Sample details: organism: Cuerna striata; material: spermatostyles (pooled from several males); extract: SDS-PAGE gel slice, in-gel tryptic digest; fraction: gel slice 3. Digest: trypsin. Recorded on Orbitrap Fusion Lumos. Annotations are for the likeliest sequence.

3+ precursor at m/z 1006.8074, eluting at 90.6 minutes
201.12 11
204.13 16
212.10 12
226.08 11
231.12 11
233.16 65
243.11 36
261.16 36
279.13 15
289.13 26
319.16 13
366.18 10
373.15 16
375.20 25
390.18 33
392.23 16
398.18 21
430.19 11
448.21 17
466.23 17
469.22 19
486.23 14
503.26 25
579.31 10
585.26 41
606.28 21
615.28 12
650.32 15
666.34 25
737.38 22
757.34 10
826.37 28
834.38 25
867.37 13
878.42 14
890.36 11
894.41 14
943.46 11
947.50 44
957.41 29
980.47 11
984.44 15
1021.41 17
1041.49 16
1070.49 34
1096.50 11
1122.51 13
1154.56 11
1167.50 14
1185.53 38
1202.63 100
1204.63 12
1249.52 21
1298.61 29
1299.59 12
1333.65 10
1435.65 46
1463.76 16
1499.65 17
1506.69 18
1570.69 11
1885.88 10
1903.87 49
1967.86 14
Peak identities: 204.13 y(2) | 233.16 a(2) | 261.16 b(2) | 319.16 y(3) | 366.18 HID internal | 375.20 b(3) | 390.18 NQF internal | 398.18 PNW internal | 430.19 y(4)-H2O | 448.21 y(4) | 469.22 PNWA internal | 486.23 b(4)-NH3 | 503.26 b(4) | 585.26 y(5) | 606.28 PNWAH internal | 650.32 b(5) | 826.37 y(8)-CH4SO | 890.36 y(8) | 957.41 y(9)-CH4SO | 984.44 y(17)^2 | 1021.41 y(9) | 1070.49 y(10)-CH4SO | 1249.52 y(11) | 1298.61 y(12)-CH4SO | 1435.65 y(13)-CH4SO | 1499.65 y(13) | 1506.69 y(14)-CH4SO | 1570.69 y(14) | 1903.87 y(17)-CH4SO | 1967.86 y(17)
Possible sequences:
  FLNQFIC(cam)KPNWAHIDLMGTM(ox)HEDGK - strong, 90%
  FLNQFIC(cam)KPNWAHIDLM(ox)GTMHEDGK - very weak, 10%
Positional isomers that this scan does not fully resolve.
Backbone bonds with an ion: 14 of 24
Protein match: Cytosol aminopeptidase domain-containing protein (g.36720, A0A1B6EUW7)
Order not shown by the fragments: F1-L2, I6-K8, P9-W11, H13-I14, D15-L16, G18-M20, G24-K25